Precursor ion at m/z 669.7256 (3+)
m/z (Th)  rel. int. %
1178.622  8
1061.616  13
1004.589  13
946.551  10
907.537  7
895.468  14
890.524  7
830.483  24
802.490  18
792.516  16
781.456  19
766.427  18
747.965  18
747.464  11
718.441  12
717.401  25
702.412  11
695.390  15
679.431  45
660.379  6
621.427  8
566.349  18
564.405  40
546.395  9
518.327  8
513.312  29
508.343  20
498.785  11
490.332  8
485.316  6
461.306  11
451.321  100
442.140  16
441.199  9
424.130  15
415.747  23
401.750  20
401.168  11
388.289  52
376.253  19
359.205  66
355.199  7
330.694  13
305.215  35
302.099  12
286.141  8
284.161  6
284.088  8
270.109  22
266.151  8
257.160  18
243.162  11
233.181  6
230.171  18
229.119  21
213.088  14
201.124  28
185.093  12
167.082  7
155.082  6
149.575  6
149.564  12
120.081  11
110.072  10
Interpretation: VEGDLK(tmtpro)GPDIDIK(tmtpro)
ID confidence: high
Calculated monoisotopic mass: 2006.1545 Da
Precursor mass error: +0.2 ppm
Share of listed intensity explained: 42%
Backbone bonds with an ion: 11 of 12
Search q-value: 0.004
Protein match: AHNAK nucleoprotein (Ahnak, E9Q616)
Position in protein: 1343-1355
Precursor neutral mass: 2006.155 Da
Order not fixed by the main ion series: V1-E2
Peak annotations: 201.124 [a(2)] | 229.119 [b(2)] | 270.109 [GPD internal] | 284.088 [EGD-H2O internal] | 286.141 [b(3)] | 302.099 [EGD internal] | 305.215 [intact tag] | 401.168 [b(4)] | 441.199 [PDID internal] | 451.321 [y(1)] | 546.395 [y(2)-H2O] | 564.405 [y(2)] | 679.431 [y(3)] | 702.412 [K(tmtpro)GPD internal] | 718.441 [GDLK(tmtpro) internal] | 747.464 [y(8)(2+)] | 747.965 [y(8)(2+) 13C] | 792.516 [y(4)] | 890.524 [y(5)-NH3] | 907.537 [y(5)] | 946.551 [b(6)] | 1004.589 [y(6)] | 1061.616 [y(7)]

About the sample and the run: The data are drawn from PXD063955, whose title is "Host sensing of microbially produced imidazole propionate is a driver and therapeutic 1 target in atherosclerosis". The sample under study is from Mus musculus. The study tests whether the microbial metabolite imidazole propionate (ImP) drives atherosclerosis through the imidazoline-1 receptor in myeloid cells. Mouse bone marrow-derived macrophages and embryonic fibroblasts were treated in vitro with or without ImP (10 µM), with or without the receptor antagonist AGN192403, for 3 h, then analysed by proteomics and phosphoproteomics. The digest was prepared with trypsin. Spectra were acquired by HCD fragmentation; the instrument was Orbitrap Fusion.